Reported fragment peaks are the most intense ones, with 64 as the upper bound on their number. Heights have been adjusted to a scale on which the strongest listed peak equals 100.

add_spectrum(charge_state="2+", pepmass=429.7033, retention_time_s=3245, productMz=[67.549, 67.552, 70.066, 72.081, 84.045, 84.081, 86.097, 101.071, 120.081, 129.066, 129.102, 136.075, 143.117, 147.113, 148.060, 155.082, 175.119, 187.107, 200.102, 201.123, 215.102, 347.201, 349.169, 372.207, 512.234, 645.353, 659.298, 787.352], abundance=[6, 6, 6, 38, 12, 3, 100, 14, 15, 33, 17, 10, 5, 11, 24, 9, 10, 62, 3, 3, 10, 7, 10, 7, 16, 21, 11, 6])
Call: AGAFYSDK - firm
Modified residues: none
Molecular formula: C39H55N9O13
Calculated monoisotopic mass: 857.3919 Da
Precursor error: +0.1 ppm
Intensity explained: 32%
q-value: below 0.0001
Source protein: Flagellar hook protein FlgE (flgE, Q88ER5)
Protein's organism: Pseudomonas putida
Measured neutral mass: 857.392 Da
Stretches of unproven order: S6-D7
Peak annotations: b2 129.066, y1-H2O 129.102, y4 512.234, imm. F 120.081, a2 101.071, y1 147.113, y5 659.298, y3 349.169, imm. Y 136.075, y7 787.352, b3 200.102, imm. K-NH3 84.081

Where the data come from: Origin (species): Pseudomonas putida KT2440. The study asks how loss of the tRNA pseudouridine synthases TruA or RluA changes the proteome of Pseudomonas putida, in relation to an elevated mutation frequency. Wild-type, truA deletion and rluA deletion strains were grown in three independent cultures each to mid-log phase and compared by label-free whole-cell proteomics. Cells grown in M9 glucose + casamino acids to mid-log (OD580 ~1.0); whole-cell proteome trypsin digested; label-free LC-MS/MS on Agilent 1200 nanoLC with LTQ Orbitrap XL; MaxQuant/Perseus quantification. Sample details: strain: PaW85 (KT2440 isogenic); material: whole cells; genotype: rluA deletion; medium: M9 glucose + casamino acids; time: mid-log phase. The digesting enzyme was trypsin. Spectra were acquired on LTQ Orbitrap XL.